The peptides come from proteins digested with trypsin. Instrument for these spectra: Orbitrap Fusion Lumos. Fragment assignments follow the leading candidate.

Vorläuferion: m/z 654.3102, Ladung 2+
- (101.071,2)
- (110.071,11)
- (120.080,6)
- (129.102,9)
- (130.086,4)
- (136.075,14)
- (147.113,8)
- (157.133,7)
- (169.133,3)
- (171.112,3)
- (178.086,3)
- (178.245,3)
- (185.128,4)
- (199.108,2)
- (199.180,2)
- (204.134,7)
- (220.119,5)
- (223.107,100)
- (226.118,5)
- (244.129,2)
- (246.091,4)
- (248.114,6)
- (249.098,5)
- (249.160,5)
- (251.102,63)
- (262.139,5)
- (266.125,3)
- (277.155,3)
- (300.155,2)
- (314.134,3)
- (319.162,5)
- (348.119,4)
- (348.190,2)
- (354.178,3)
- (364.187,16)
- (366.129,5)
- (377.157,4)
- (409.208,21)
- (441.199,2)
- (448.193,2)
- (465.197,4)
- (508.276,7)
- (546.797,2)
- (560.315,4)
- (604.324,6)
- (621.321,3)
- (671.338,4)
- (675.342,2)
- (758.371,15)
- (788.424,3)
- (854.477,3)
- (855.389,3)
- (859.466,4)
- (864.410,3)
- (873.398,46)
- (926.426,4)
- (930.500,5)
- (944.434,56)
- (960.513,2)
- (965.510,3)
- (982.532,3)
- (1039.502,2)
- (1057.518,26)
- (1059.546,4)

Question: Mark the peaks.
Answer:
147.113,y1 +K
262.139,y2 +D
409.208,y3 +F
508.276,y4 +V
671.338,y5 +Y
758.371,y6 +S
873.398,y7 +D
944.434,y8 +A
1057.518,y9 +L
251.102,b2 +SY
364.187,b3 +L
129.102,y1-18
130.086,y1-17
244.129,y2-18
855.389,y7-18
926.426,y8-18
1039.502,y9-18
223.107,a2
157.133,int LA-28
185.128,int LA
249.160,int YL-28
277.155,int YL
300.155,int LAD
348.119,int DSY-18
348.190,int YLA
366.129,int DSY
465.197,int DSYV
120.080,F immonium
136.075,Y immonium

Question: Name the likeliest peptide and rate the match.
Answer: SYLADSYVFDK
Assignment confidence: high

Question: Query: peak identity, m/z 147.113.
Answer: m/z 147.113 = y1; the last residue (K), charge 1+.